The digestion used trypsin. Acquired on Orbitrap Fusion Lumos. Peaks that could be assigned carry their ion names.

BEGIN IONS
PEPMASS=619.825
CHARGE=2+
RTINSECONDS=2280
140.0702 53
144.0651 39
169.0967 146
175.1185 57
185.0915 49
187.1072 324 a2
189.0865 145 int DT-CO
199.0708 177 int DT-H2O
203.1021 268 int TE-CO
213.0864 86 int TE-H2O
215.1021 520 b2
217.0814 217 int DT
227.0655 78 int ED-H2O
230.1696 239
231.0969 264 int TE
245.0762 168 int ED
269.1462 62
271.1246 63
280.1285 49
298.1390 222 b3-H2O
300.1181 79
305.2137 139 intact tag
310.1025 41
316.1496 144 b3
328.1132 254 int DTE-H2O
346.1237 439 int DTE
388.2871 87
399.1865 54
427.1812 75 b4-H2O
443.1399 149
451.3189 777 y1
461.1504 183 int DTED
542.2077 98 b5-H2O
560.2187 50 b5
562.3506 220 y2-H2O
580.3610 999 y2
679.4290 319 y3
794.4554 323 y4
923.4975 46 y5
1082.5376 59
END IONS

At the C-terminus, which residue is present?
It is lysine (K).

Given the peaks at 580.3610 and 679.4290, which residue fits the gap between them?
Taking the difference yields 99.0680, in agreement with valine (V), residue mass 99.0684.

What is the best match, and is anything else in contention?
VDTEDVEK[TMTpro] (prob. 99%)

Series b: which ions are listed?
b2, b3 and b5.

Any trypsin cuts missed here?
Count: 0.